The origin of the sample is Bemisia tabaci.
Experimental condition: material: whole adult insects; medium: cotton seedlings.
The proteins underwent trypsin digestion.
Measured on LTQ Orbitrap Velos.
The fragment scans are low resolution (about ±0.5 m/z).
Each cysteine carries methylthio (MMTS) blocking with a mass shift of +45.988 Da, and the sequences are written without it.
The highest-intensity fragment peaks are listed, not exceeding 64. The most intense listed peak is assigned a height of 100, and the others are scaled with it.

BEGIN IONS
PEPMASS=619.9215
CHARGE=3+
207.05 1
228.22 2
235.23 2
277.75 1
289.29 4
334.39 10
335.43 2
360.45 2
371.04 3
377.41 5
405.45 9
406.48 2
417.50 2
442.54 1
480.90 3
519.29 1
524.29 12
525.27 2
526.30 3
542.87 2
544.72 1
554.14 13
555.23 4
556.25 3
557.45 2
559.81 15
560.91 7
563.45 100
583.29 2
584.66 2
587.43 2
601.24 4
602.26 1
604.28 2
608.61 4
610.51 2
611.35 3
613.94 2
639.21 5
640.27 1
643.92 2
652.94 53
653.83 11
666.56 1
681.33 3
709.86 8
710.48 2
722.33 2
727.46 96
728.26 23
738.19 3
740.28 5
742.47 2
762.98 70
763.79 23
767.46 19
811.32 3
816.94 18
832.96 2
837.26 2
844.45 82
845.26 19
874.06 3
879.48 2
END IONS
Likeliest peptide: GLYACGEASCASVHGANR
Reliability: near certain
PTMs: only the fixed ones | Molecular formula: C73H116N24O25S4 | Monoisotopic mass: 1856.7426 Da | Explained intensity: 68%
Fragment matches:
* 289.29 = y2
* 480.90 = y9^2+
* 727.46 = y14^2+
* 762.98 = y15^2+
* 844.45 = y16^2+
* 563.45 = y16^3+
* 334.39 = b3
* 405.45 = b4
* 611.35 = b6
* 524.29 = y10^2+ or b10^2+
* 554.14 = b5 or y5
* 559.81 = y11^2+ or b11^2+
* 652.94 = y13^2+ or b13^2+
* 406.48 = b4 13C